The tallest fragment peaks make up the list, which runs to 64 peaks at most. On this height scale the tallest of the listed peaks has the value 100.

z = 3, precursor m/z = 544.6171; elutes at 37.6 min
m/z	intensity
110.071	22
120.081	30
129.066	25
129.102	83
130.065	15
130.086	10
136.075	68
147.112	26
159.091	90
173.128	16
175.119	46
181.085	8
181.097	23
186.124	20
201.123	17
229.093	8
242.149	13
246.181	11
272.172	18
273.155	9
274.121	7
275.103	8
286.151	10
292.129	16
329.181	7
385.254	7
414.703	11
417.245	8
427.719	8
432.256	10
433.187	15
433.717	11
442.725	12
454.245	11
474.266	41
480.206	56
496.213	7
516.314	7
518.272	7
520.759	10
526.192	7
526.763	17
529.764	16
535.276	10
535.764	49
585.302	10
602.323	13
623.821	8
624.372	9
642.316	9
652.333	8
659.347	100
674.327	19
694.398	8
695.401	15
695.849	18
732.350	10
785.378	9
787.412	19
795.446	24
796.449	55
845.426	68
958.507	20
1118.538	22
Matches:
1. GALSGKC[Carbamidomethyl]IWGQGGNVK | 99%
Modifications: carbamidomethylation on C7 | Calculated mass: 1630.8250 Da | Intensity explained: 53% | Cleavages seen: 13 of 15 | Observed mass: 1630.829 Da
Labelled peaks: y7 659.347, imm(W) 159.091, y1-H2O 129.102, y8 845.426, y5 474.266, y1 147.112, b2 129.066, y10 1118.538, GK internal 186.124, y9 958.507, b7 674.327, b8 787.412, y13 2+ 695.849, LS internal 201.123, LS-CO internal 173.128, SGKC[Carbamidomethyl] internal 433.187, y6 602.323, b3 242.149, y2 246.181, y8-NH3 2+ 414.703, y1-NH3 130.086, y6-NH3 585.302, SGK internal 273.155, y7-NH3 642.316, y12 2+ 652.333, y11 2+ 623.821, y4 417.245, GGN internal 229.093, C[Carbamidomethyl]I internal 274.121, b4 329.181

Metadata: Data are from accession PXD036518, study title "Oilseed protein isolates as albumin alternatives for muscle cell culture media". Recorded for this sample: organism: Brassica napus; material: rapeseed protein isolate; extract: alkaline extraction, acid precipitation, soluble at pH 7.2, ultrafiltration 3 kDa. The peptides come from proteins digested with trypsin. Fragment spectra were generated by HCD and measured on Orbitrap Exploris 480.